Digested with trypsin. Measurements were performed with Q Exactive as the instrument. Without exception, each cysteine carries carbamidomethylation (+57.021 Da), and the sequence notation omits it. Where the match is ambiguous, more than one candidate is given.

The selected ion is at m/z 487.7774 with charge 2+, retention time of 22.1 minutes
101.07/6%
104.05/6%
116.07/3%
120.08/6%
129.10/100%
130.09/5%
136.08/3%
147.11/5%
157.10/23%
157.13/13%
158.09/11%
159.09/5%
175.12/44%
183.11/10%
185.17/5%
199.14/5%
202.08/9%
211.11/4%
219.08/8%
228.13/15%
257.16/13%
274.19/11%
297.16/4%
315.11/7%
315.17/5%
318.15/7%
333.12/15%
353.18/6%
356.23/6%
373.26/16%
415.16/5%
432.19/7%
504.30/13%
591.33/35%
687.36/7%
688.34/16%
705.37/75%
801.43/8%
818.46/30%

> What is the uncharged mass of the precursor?
(m/z − 1.00728) × 2 = 973.540 Da.

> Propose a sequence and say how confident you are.
GVINSMVVR
Assignment confidence: 99%
Not ruled out: none close

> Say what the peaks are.
104.05: imm. M; 129.10: a2; 157.10: b2; 158.09: y1-NH3; 175.12: y1; 199.14: internal VV; 202.08: internal NS; 219.08: internal SM; 228.13: internal IN; 257.16: y2-NH3; 274.19: y2; 297.16: internal INS-H2O; 315.11: internal NSM-H2O; 315.17: internal INS; 318.15: internal SMV; 333.12: internal NSM; 356.23: y3-NH3; 373.26: y3; 432.19: internal NSMV; 504.30: y4; 591.33: y5; 687.36: y6-H2O; 688.34: y6-NH3; 705.37: y6; 801.43: y7-NH3; 818.46: y7

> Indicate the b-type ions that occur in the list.
b2.

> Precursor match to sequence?
Theoretical m/z 487.7762; mass error +2.4 ppm.